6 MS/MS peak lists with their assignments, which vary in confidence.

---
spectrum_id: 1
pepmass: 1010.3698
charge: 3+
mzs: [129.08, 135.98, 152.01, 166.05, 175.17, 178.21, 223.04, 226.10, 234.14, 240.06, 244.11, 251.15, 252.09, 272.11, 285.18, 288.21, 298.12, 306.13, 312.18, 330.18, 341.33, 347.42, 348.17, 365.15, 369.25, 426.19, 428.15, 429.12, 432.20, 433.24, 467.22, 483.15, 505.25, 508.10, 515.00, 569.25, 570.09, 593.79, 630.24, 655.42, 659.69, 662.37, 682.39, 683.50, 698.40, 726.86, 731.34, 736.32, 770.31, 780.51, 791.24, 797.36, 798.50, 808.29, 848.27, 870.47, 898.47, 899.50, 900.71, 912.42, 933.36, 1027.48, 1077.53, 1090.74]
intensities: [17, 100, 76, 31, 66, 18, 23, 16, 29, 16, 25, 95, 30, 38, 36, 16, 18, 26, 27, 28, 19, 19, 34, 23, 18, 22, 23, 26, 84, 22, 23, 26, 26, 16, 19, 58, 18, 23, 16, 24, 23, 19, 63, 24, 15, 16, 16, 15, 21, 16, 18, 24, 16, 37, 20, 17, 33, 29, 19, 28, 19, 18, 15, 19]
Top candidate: LHNENAEMDS(+79.97)DS(+79.97)S(+79.97)SSGTETDLHGSLR
Certainty: 10%
Next best: LHNENAEMDS(+79.97)DSS(+79.97)S(+79.97)SGTETDLHGSLR (confidence 10%); LHNENAEMDS(+79.97)DSSS(+79.97)S(+79.97)GTETDLHGSLR (confidence 10%); LHNENAEMDS(+79.97)DS(+79.97)SSS(+79.97)GTETDLHGSLR (confidence 10%)
Peak labels under the best match: y1 = 175.17, y2 = 288.21, y4 = 432.20, y5 = 569.25, y5^2 = 285.18, y6 = 682.39, y7 = 797.36, y8 = 898.47, y9 = 1027.48, b2 = 251.15, b3 = 365.15, b3-NH3 = 348.17, b14-H2O^2 = 870.47, b7 or y21^3 = 808.29, y4+i = 433.24, y5+i = 570.09, y6+i = 683.50, y7+i = 798.50

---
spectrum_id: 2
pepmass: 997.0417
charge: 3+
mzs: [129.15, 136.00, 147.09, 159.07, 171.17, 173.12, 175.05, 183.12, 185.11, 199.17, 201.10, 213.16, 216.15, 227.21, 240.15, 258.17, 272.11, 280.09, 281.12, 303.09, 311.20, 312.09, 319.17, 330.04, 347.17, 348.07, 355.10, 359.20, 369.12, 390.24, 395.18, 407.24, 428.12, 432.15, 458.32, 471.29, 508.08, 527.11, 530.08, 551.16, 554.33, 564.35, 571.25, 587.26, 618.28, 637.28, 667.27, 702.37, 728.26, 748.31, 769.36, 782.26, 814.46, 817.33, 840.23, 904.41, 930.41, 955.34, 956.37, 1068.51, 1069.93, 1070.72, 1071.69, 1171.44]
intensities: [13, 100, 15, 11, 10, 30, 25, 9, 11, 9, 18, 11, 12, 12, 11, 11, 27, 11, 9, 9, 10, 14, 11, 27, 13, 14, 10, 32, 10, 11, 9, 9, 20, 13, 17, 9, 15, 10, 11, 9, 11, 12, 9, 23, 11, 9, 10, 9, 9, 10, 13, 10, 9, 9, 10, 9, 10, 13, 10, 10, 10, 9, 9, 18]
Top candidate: unidentified

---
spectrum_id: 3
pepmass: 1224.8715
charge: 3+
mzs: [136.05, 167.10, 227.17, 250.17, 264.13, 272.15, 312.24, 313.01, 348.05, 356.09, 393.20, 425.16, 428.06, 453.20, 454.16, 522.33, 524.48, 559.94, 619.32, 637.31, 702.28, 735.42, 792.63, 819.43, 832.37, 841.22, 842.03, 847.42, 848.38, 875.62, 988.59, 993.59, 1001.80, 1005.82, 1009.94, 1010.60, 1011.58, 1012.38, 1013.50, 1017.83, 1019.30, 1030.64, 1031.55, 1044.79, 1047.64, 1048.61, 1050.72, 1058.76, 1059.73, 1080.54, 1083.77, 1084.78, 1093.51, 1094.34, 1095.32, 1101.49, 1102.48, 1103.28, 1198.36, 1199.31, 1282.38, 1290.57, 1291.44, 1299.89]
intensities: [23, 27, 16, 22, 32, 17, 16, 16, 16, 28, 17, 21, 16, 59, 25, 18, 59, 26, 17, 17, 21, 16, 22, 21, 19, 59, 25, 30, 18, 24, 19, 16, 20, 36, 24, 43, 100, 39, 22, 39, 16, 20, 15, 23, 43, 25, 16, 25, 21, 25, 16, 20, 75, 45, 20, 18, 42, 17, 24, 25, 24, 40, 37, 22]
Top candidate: no reliable match

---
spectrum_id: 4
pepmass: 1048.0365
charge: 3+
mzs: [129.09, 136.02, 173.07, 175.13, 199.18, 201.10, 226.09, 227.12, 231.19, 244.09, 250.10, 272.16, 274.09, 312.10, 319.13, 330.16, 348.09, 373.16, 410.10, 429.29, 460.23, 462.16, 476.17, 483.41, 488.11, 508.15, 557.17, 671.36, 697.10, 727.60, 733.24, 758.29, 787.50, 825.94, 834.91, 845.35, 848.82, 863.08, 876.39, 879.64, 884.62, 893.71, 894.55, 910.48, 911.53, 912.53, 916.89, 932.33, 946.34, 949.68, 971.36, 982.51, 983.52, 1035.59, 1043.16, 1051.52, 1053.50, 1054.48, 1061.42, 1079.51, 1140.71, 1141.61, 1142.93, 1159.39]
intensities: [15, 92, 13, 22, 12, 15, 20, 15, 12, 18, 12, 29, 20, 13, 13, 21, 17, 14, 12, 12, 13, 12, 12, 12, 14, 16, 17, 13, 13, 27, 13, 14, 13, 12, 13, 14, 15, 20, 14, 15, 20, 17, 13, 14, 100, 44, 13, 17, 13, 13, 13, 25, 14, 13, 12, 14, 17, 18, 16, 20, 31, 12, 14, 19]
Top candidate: unidentified

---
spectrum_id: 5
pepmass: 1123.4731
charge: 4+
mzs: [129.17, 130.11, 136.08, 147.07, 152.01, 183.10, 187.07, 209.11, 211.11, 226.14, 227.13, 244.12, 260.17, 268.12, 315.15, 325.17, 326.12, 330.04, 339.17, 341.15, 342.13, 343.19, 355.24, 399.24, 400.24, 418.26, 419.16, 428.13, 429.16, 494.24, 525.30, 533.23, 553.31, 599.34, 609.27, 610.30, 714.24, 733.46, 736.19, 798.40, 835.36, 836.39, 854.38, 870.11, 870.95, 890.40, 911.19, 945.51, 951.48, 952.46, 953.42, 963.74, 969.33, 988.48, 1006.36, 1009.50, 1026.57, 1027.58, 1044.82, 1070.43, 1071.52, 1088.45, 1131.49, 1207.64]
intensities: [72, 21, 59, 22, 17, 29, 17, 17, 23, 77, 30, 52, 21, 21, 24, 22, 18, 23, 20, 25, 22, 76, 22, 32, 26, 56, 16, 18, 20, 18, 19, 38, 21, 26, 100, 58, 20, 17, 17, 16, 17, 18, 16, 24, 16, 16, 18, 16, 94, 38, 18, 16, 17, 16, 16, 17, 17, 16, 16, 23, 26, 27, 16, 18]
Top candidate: unknown

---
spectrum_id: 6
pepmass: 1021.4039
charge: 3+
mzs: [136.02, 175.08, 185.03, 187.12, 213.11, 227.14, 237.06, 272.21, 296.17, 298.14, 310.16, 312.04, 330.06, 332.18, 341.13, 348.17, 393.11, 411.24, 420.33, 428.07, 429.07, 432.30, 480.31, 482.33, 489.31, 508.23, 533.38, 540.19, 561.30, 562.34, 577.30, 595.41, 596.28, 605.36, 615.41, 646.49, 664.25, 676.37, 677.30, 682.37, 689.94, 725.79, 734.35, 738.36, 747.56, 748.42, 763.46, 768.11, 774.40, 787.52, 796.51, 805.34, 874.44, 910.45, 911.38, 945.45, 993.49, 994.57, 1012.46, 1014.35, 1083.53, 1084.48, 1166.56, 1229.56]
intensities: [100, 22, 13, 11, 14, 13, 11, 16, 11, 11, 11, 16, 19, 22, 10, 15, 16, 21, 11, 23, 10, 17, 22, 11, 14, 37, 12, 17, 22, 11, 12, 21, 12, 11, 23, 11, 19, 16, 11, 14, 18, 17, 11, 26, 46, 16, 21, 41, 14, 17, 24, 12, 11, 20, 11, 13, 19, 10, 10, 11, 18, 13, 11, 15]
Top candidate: no reliable match

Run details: Organism of origin: Mus musculus. Note that the instrument was Orbitrap Fusion Lumos. Fragments were measured at unit resolution, so match them within 0.5 m/z.